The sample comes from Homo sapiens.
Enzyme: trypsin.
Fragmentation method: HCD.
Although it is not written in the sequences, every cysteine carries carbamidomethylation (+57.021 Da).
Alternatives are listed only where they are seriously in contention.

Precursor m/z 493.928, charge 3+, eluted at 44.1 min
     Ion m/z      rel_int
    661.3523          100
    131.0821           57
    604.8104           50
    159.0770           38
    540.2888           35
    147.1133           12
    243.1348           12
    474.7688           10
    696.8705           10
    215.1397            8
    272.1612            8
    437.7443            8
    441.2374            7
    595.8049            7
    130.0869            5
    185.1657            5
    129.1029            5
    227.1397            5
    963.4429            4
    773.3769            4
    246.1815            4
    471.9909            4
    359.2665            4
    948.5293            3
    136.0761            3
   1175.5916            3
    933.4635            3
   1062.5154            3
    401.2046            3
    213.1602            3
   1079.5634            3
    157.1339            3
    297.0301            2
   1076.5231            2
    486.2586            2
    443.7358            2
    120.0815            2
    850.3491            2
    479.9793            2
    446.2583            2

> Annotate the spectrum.
- 661.35: y11++
- 131.08: a2+
- 604.81: y10++
- 159.08: b2+
- 540.29: y9++
- 147.11: y1+
- 243.13: int(LE)
- 474.77: y8++
- 696.87: y12++
- 215.14: int(LE-CO)
- 272.16: b3+
- 437.74: y7-NH3++
- 441.24: y11+++
- 595.80: y10-H2O++
- 130.09: y1-NH3+
- 185.17: int(LV-CO)
- 129.10: y1-H2O+
- 246.18: y2+
- 359.27: y3+
- 948.53: y8+
- 401.20: b4+
- 213.16: int(LV)
- 1079.56: y9+
- 120.08: F immonium
- 446.26: y7++

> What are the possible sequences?
SALEMGFNRDLVK
Certainty: 99%